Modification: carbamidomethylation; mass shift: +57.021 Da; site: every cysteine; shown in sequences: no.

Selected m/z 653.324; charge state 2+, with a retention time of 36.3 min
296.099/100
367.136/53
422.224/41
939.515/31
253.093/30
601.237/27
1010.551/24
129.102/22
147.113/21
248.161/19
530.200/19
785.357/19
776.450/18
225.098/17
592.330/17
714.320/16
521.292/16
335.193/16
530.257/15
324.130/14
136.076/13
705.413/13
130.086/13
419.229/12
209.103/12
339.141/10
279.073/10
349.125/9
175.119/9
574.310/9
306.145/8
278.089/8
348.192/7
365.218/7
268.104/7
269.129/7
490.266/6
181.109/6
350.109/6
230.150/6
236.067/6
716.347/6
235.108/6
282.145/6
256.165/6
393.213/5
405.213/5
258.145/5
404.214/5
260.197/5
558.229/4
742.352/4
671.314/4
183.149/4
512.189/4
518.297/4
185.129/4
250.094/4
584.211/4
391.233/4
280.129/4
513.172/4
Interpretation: [Carbamyl]-DHAYALAVSSTK - almost certain, 99%
Modified residues: carbamylation on the N-terminus | Calculated mass: 1304.6361 Da | Explained intensity: 76% | Source protein: 3-oxoacyl-[acyl-carrier-protein] synthase, mitochondrial (OXSM, Q9NWU1) | Residues: 369-380 | Species: Homo sapiens
Matched peaks:
296.099/100 [b2]
367.136/53 [b3]
422.224/41 [y4]
939.515/31 [y9]
253.093/30 [n/a]
601.237/27 [b5]
1010.551/24 [y10]
129.102/22 [y1-H2O]
147.113/21 [y1]
248.161/19 [y2]
530.200/19 [b4]
785.357/19 [b7]
776.450/18 [y8]
225.098/17 [n/a]
592.330/17 [y6]
714.320/16 [b6]
521.292/16 [y5]
335.193/16 [y3]
530.257/15 [n/a]
324.130/14 [n/a]
136.076/13 [immonium Y]
705.413/13 [y7]
130.086/13 [y1-NH3]
419.229/12 [internal AYAL]
209.103/12 [internal HA]
339.141/10 [a3]
279.073/10 [n/a]
349.125/9 [b3-H2O]
175.119/9 [n/a]
574.310/9 [y11²⁺]
306.145/8 [internal AYA]
278.089/8 [b2-H2O]
348.192/7 [internal YAL]
365.218/7 [n/a]
268.104/7 [a2]
269.129/7 [n/a]
490.266/6 [n/a]
181.109/6 [internal HA-CO]
350.109/6 [n/a]
230.150/6 [y2-H2O]
236.067/6 [n/a]
716.347/6 [n/a]
235.108/6 [internal AY]
282.145/6 [n/a]
256.165/6 [internal ALA]
393.213/5 [n/a]
405.213/5 [n/a]
258.145/5 [internal AVS]
404.214/5 [y4-H2O]
260.197/5 [n/a]
558.229/4 [n/a]
742.352/4 [n/a]
671.314/4 [n/a]
183.149/4 [n/a]
512.189/4 [b4-H2O]
518.297/4 [n/a]
185.129/4 [internal AL]
250.094/4 [n/a]
584.211/4 [n/a]
391.233/4 [n/a]
280.129/4 [n/a]
513.172/4 [n/a]

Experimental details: The sample is from Homo sapiens. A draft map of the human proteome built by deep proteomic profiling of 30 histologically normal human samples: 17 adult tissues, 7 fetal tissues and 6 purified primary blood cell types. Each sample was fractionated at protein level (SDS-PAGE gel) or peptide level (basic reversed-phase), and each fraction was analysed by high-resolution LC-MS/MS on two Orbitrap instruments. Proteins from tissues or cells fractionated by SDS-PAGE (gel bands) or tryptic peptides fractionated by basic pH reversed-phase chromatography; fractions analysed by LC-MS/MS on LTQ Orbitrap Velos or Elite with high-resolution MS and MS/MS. Recorded for this sample: clinical group: histologically normal; time: adult; material: CD4+ T cells; extract: basic reversed-phase peptide fractionation; method: basic reversed-phase fractionation, LTQ Orbitrap Elite; fraction: 14. Enzyme: trypsin. Note that fragmentation was by HCD.